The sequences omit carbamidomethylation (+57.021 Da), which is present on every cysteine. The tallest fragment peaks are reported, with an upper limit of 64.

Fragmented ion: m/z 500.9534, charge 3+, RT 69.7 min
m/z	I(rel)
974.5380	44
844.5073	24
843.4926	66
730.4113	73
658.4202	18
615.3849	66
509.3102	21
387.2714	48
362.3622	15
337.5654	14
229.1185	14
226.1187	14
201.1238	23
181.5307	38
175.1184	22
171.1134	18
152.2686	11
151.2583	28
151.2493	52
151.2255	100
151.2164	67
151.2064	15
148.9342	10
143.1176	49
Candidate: GLLGSVMLDLDVLR, high, 99%
Modified residues: none
Monoisotopic mass: 1499.8382 Da
Error: +0.1 ppm
From protein: Mitochondrial ribosome-associated GTPase 1 (MTG1, Q9BT17)
Observed mass: 1499.838 Da
Stretches of unproven order: G1-L2, L3-V6, L10-D11, V12-L13
Explained peaks: {"143.1176": "a2+", "171.1134": "b2+", "175.1184": "y1+", "201.1238": "int(LD-CO)", "229.1185": "int(LD)", "387.2714": "y3+", "509.3102": "b6-H2O+", "615.3849": "y5+", "730.4113": "y6+", "843.4926": "y7+", "974.5380": "y8+"}

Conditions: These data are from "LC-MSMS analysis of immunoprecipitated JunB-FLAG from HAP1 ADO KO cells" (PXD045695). The biological source of the sample is Homo sapiens. Sample conditions: strain: HAP1; material: cells; genotype: ADO knockout, transfected with JUNB-FLAG plasmid; health: chronic myelogenous leukemia derived cell line; treatment: non-targeting control siRNA; dose: 25 nM siRNA; medium: IMDM; extract: JUNB-FLAG immunoprecipitation (Flag-Trap), Arg-C digest. The spectra come from Orbitrap Eclipse, and fragmentation was by HCD.